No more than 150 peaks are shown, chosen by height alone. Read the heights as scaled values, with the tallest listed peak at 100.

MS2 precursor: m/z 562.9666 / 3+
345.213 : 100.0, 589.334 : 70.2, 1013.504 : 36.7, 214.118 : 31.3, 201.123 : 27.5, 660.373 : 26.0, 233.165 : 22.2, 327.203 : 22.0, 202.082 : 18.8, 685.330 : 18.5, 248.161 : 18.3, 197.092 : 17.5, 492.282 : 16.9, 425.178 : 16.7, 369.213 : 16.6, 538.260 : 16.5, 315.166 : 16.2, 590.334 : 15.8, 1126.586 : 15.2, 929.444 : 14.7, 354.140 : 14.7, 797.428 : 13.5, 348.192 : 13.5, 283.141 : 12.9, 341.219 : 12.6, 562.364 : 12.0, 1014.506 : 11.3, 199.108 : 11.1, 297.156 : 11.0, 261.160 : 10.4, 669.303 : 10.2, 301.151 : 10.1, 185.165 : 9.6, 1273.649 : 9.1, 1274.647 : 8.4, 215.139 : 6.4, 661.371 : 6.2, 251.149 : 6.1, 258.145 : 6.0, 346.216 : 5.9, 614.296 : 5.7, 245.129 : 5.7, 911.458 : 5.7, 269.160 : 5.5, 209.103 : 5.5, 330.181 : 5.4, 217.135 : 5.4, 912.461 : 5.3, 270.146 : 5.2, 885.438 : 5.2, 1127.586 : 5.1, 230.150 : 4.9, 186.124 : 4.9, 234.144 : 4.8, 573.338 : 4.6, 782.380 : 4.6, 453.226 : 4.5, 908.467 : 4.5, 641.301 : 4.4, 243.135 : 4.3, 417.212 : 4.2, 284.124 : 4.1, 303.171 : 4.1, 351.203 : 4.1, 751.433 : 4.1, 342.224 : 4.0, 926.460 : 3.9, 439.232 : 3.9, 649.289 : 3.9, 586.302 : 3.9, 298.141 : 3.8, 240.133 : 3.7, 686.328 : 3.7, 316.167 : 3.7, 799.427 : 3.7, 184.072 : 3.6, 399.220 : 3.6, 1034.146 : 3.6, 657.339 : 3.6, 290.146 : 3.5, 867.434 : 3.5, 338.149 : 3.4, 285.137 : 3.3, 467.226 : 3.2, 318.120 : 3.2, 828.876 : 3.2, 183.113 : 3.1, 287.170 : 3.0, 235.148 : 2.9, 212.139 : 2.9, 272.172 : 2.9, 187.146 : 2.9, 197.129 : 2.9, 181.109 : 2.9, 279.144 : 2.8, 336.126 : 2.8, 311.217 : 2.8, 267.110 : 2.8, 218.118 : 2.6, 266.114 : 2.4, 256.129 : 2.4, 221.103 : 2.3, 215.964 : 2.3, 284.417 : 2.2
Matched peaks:
* 345.213 = y3
* 589.334 = y5
* 1013.504 = y9
* 214.118 = b2
* 201.123 = int SL
* 660.373 = y6
* 233.165 = int LF-CO
* 327.203 = y3-H2O
* 202.082 = int NS
* 248.161 = y2
* 197.092 = b2-NH3
* 492.282 = y4
* 425.178 = int SEHA
* 315.166 = int NSL
* 590.334 = y5 M+1
* 1126.586 = y10
* 354.140 = int SEH
* 797.428 = y7
* 348.192 = int SLF
* 283.141 = b3-H2O
* 1014.506 = y9 M+1
* 199.108 = int PT
* 297.156 = int NSL-H2O
* 261.160 = int LF
* 301.151 = b3
* 1273.649 = y11
* 1274.647 = y11 M+1
* 661.371 = y6 M+1
* 346.216 = y3 M+1
* 245.129 = int PF
* 209.103 = int HA
* 330.181 = int SLF-H2O
* 217.135 = int PF-CO
* 1127.586 = y10 M+1
* 230.150 = y2-H2O
* 186.124 = a2
* 453.226 = int HAPF
* 908.467 = y8-H2O
* 284.124 = b3-NH3
* 316.167 = int APF
* 184.072 = int NS-H2O
* 399.220 = y7^2
* 338.149 = int EHA
* 467.226 = int LSEH
* 183.113 = int SL-H2O
* 181.109 = int HA-CO
* 267.110 = int EH
Best match: VNSLFLSEHAPFPTK
Est. probability: 99%
Lower-ranked matches: none
Modifications: none; Elemental formula: C79H119N19O22; Calculated monoisotopic mass: 1685.8777 Da; Intensity explained: 70%; Taxon: Leishmania mexicana; Stretches of unproven order: V1-N2, S7-E8, T14-K15

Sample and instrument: Sample: Leishmania mexicana MHOM/GT/2001/U1103. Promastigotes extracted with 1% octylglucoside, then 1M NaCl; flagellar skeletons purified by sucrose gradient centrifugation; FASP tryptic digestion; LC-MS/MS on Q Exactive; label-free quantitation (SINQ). Sample details: strain: MHOM/GT/2001/U1103 Cas9 T7; material: flagellar skeletons (axonemes) of promastigotes; genotype: parental (Cas9 T7); extract: detergent- and salt-insoluble flagellar skeleton fraction. Enzyme: trypsin. Fragmentation by HCD; spectra measured on Q Exactive.